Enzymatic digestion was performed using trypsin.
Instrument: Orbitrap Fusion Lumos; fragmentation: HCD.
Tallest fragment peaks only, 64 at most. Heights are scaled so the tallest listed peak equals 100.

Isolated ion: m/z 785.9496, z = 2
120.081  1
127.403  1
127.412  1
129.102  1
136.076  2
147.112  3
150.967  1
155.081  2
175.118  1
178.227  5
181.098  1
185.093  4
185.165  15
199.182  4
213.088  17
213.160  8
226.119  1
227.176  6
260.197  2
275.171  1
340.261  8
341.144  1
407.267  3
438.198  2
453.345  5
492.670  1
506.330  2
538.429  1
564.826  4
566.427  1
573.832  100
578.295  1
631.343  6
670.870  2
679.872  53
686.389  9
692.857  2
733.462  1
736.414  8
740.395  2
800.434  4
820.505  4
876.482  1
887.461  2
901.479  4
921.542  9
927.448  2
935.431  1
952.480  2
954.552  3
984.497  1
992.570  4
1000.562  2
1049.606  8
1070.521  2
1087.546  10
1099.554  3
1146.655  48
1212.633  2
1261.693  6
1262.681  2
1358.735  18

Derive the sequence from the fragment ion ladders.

With a charge of 2+, the precursor at m/z 785.9496 amounts to 1569.885 Da as a neutral molecule.

In the y series, reading runs from the C-terminus and begins at water plus a proton (19.018):
y1 147.112: +128.094 = K
y2 260.197: +113.085 = L/I
y3 407.267: +147.070 = F
y4 506.330: +99.063 = V
y6 733.462: +227.132 = a gap consistent with A + R, or L/I + N, or Q + V
y7 820.505: +87.043 = S
y8 921.542: +101.037 = T
y9 992.570: +71.028 = A
y10 1049.606: +57.036 = G
y11 1146.655: +97.049 = P
y12 1261.693: +115.038 = D
y13 1358.735: +97.042 = P
Remaining mass between the last y ion and MH+: 212.16 = a gap consistent with L/I + V

b series, N-terminal end first, starting from the mass of a proton (1.007):
b2 213.160: +212.153 = a gap consistent with L/I + V
b? 952.480: +739.320 = an open gap

Across the two ladders, b 952.480 to the complement of y 733.462: 114.04 = N
Across the two ladders, b 952.480 to the complement of y 506.330: 113.09 = L/I

Combined: <212.153>PDPGATSNLVFLK. These steps give only the mass of each gap. L stands for leucine or isoleucine, which have the same mass.

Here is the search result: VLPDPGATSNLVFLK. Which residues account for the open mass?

- VL: calculated 212.152, observed 212.153
The peptide's calculated mass is 1569.877 Da.

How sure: almost certain, 99%
Interpreted peaks: F immonium = 120.081 | y1-H2O = 129.102 | y1 = 147.112 | int(PG) = 155.081 | int(PD-CO) = 185.093 | a2 = 185.165 | int(PD) = 213.088 | b2 = 213.160 | int(PGA) = 226.119 | y2 = 260.197 | int(DPGA) = 341.144 | y3 = 407.267 | int(PDPGA) = 438.198 | y4 = 506.330 | y11-H2O 2+ = 564.826 | y11 2+ = 573.832 | y12 2+ = 631.343 | y13-H2O 2+ = 670.870 | y13 2+ = 679.872 | y6 = 733.462 | y14 2+ = 736.414 | y7 = 820.505 | y8 = 921.542 | b10 = 952.480 | y9 = 992.570 | y10 = 1049.606 | y11 = 1146.655 | y12 = 1261.693 | y13 = 1358.735